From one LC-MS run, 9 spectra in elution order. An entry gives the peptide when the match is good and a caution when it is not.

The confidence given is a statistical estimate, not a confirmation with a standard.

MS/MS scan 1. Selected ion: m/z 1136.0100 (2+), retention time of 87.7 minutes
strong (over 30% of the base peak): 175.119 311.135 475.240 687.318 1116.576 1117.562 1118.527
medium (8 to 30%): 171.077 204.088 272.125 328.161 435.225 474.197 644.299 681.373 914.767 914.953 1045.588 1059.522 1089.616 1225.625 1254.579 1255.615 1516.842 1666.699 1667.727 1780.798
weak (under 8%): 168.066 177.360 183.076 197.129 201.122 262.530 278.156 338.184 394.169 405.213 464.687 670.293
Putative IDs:
1. QAQYLGMSC(cam)DGPFKPDHYR as its M+1 isotope | 0.90
Calculated monoisotopic mass: 2269.0045 Da
Backbone bonds with an ion: 8 of 18
Organism: Homo sapiens
What each peak is: 687.318 y5, 475.240 y3, 1116.576 y9, 311.135 b3-NH3, 175.119 y1, 1666.699 y14, 328.161 b3, 644.299 b6-NH3, 474.197 b4-NH3, 1059.522 y8, 405.213 QYL internal, 670.293 y5-NH3, 338.184 y2, 183.076 b2-NH3

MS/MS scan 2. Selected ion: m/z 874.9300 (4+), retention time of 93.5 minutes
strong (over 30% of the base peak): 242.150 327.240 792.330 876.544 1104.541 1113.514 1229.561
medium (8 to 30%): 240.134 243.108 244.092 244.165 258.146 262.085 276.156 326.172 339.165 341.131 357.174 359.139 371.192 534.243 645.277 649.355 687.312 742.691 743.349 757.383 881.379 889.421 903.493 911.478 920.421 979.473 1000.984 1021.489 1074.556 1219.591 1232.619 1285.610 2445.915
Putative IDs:
1. LAGIENQSLDQTPQSHSSEQIQAIKEEEEEK as its M+1 isotope | 0.85
Calculated monoisotopic mass: 3494.6649 Da
Backbone bonds with an ion: 10 of 30
Organism: Homo sapiens
What each peak is: 242.150 b3, 1113.514 y19²⁺, 1104.541 y9, 792.330 y6, 920.421 y7, 258.146 y2-H2O, 244.092 EN internal, 276.156 y2, 243.108 NQ internal, 1285.610 y22²⁺, 1219.591 y21-NH3²⁺, 742.691 y19³⁺, 1232.619 y10, 371.192 EQI internal, 534.243 y4, 1000.984 y17²⁺, 645.277 y5-H2O

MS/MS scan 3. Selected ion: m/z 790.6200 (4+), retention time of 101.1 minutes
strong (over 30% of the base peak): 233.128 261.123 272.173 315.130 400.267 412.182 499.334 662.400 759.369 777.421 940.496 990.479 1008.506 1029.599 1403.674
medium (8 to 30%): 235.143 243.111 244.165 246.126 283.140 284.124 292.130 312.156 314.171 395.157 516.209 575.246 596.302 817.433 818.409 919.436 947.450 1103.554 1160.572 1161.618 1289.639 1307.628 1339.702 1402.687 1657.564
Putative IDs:
1. YPNAELAWC(cam)QEEHKNQGYYDYVKPR as its M+1 isotope | 0.90
Calculated monoisotopic mass: 3157.4352 Da
Backbone bonds with an ion: 12 of 24
Organism: Homo sapiens
What each peak is: 662.400 y5, 777.421 y6, 400.267 y3, 940.496 y7, 233.128 a2, 272.173 y2, 499.334 y4, 261.123 b2, 412.182 PNAE internal, 315.130 NAE internal, 759.369 b7, 1402.687 y11, 283.140 PNA internal, 1103.554 y8, 314.171 y7³⁺, 575.246 b5, 596.302 PNAELA internal, 243.111 b2-H2O, 1160.572 y9

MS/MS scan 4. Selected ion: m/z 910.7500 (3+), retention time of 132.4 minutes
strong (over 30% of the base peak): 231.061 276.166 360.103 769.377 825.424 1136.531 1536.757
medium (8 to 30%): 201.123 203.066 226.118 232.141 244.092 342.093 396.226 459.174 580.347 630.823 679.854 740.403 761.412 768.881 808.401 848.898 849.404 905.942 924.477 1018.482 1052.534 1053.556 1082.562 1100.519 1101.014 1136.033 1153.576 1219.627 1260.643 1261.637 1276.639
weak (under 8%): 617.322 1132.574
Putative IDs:
1. DDEVAFQDLC(cam)PYGHGTVPSLHDTR as its M+1 isotope | 0.90
Calculated monoisotopic mass: 2728.2187 Da
Backbone bonds with an ion: 11 of 23
Organism: Homo sapiens
What each peak is: 360.103 b3, 825.424 y7, 276.166 y2, 231.061 b2, 1136.531 y20²⁺ iso1, 1536.757 y14, 769.377 y14²⁺ iso1, 1082.562 y10, 1276.639 y12, 1101.014 y19²⁺ iso1, 1136.033 y20²⁺, 768.881 y14²⁺, 459.174 b4, 849.404 y15²⁺ iso1, 203.066 a2, 848.898 y15²⁺, 1100.519 y19²⁺, 201.123 TV internal, 244.092 QD internal, 808.401 y7-NH3, 342.093 b3-H2O, 1219.627 y11

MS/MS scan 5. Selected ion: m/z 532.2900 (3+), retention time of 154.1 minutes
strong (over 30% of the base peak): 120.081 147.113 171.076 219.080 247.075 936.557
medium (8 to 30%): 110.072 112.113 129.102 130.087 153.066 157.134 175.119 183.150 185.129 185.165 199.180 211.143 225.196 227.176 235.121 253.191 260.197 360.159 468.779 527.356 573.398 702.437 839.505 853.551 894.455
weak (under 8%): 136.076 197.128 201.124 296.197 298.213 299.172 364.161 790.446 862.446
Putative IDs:
1. DMLLAN(deam)PHELSLLK | 0.90
2. DMLLANPHELSLLK as its M+1 isotope | 0.05
Deamidation and a 13C precursor both add about 1 Da.
Calculated monoisotopic mass: 1593.8436 Da
Precursor error: +2.8 ppm
Backbone bonds with an ion: 8 of 13
Organism: Homo sapiens
What each peak is (first sequence): 219.080 a2, 247.075 b2, 147.113 y1, 936.557 y8, 199.180 LL-CO internal, 129.102 y1-H2O, 227.176 LL internal, 130.087 y1-NH3, 110.072 H immonium, 235.121 PH internal, 702.437 y6, 260.197 y2, 185.129 LA internal, 157.134 LA-CO internal, 573.398 y5, 839.505 y7, 468.779 y8²⁺, 360.159 b3, 201.124 LS internal, 364.161 PHE internal, 298.213 LLA internal

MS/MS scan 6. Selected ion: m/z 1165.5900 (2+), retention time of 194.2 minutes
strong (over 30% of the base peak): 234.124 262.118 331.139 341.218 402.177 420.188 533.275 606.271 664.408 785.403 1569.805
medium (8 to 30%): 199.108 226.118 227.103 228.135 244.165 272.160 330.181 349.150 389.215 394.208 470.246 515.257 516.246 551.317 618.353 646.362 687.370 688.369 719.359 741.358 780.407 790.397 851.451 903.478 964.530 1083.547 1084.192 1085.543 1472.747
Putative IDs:
1. NFSAIIN(deam)PPQAC(cam)ILAIGASEDK | 0.90
2. NFSAIINPPQAC(cam)ILAIGASEDK as its M+1 isotope | 0.05
Deamidation and a 13C precursor both add about 1 Da.
Calculated monoisotopic mass: 2329.1624 Da
Precursor error: +1.3 ppm
Backbone bonds with an ion: 12 of 21
Organism: Homo sapiens
What each peak is (first sequence): 1569.805 y15, 402.177 b4-H2O, 262.118 b2, 420.188 b4, 533.275 b5, 331.139 b3-H2O, 234.124 a2, 785.403 y15²⁺, 606.271 y6, 1083.547 b10, 790.397 y8, 1472.747 y14, 646.362 b6, 226.118 PQ internal, 516.246 b5-NH3, 903.478 y9, 719.359 y7, 349.150 b3, 272.160 SAI internal, 515.257 b5-H2O, 394.208 PPQA internal

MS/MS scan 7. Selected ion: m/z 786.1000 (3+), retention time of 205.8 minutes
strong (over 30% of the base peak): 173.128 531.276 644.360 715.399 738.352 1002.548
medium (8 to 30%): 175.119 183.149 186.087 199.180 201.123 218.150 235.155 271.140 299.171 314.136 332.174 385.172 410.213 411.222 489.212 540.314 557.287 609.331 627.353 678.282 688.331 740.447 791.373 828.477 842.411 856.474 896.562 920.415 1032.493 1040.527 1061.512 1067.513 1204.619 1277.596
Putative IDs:
1. TVLGQQILGQLDSSSLALPSEAK as its M+1 isotope | 0.90
Calculated monoisotopic mass: 2354.2693 Da
Backbone bonds with an ion: 9 of 22
Organism: Homo sapiens
What each peak is: 531.276 y5, 715.399 y7, 644.360 y6, 173.128 a2, 1002.548 y10, 201.123 b2, 385.172 PSEA internal, 299.171 LGQ internal, 828.477 y8, 186.087 GQ internal, 314.136 PSE internal, 856.474 y17-NH3²⁺, 627.353 b6, 609.331 b6-H2O, 218.150 y2, 1204.619 y12

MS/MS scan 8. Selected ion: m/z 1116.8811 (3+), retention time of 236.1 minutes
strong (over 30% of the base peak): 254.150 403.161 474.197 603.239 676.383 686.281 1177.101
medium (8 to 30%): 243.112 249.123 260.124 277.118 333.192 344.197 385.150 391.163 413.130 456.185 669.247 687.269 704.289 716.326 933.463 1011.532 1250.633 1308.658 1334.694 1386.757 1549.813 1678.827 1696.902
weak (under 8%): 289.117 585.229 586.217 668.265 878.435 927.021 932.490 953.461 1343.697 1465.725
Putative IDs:
1. GTLFEDADFPASNSSLFYSERPQIPFVWK | 0.90
Calculated monoisotopic mass: 3347.6139 Da
Precursor error: +2.3 ppm
Backbone bonds with an ion: 8 of 28
Organism: Homo sapiens
What each peak is: 1177.101 y20²⁺, 676.383 y5, 254.150 b3-H2O, 333.192 y2, 1250.633 y21²⁺, 716.326 b7-H2O, 1696.902 y13, 344.197 PFV internal, 1549.813 y12, 1386.757 y11, 289.117 SNS internal, 1465.725 y25²⁺

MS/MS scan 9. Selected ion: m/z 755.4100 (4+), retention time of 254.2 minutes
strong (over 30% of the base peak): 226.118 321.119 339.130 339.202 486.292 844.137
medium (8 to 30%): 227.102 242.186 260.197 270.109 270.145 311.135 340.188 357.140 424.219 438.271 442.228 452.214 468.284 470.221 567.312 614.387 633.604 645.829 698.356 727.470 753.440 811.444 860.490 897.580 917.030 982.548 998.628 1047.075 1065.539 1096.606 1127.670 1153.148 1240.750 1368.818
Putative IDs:
1. EASSLPQLVEMIVDHQIETGLLKPELK as its M+1 isotope | 0.80
2. EASSLPQ(deam)LVEMIVDHQIETGLLKPELK | 0.05
Deamidation and a 13C precursor both add about 1 Da.
Organism: Homo sapiens
What each peak is (first sequence): 226.118 PQ internal, 486.292 y4, 339.202 LPQ internal, 844.137 y22³⁺, 1153.148 y20²⁺, 260.197 y2, 357.140 b4-H2O, 1127.670 y10, 1240.750 y11, 1047.075 y18²⁺, 614.387 y5, 1096.606 y19²⁺, 438.271 PQLV internal, 998.628 y9, 468.284 y4-H2O, 982.548 y17²⁺, 270.109 b3-H2O, 753.440 y13²⁺, 727.470 y6, 897.580 y8, 227.102 PE internal, 698.356 PQLVEM internal, 340.188 PEL internal, 860.490 y15²⁺, 242.186 y2-H2O, 917.030 y16²⁺, 567.312 PQLVE internal, 1368.818 y12, 470.221 b5-H2O

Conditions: The sample under study is from Homo sapiens. Sample conditions: material: colon mucosa biopsy (sigmoid); clinical group: healthy control; method: nanoLC C18, Q Exactive Plus, positive DDA, label-free. enzyme=trypsin. Fragmented using HCD.